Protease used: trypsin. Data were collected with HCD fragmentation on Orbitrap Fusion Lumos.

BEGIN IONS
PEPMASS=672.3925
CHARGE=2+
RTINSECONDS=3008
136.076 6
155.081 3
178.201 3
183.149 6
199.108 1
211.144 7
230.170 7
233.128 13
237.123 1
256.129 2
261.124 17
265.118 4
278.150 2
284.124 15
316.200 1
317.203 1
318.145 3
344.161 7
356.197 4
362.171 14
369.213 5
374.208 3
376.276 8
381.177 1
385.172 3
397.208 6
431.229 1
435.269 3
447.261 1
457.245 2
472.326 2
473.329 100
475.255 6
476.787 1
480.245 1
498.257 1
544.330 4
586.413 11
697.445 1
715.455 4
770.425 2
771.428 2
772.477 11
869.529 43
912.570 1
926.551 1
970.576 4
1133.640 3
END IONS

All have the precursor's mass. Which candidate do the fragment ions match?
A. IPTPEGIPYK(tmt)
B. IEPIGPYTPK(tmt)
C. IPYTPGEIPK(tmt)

(C)

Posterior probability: 0.99
Annotated peaks:
136.076  imm Y
155.081  int PG
183.149  a2
199.108  int TP
211.144  b2
230.170  intact tag
233.128  int PY-CO
237.123  int YT-CO
256.129  int TPG
261.124  int PY
265.118  int YT
284.124  int PGE
344.161  int PYT-H2O
356.197  b3-H2O
362.171  int PYT
374.208  b3
376.276  y1
385.172  int TPGE
397.208  int PGEI
435.269  y6²⁺
447.261  a4
457.245  b4-H2O
473.329  y2
475.255  b4
476.787  y7-H2O²⁺
586.413  y3
697.445  y4-H2O
715.455  y4
772.477  y5
869.529  y6
970.576  y7
1133.640  y8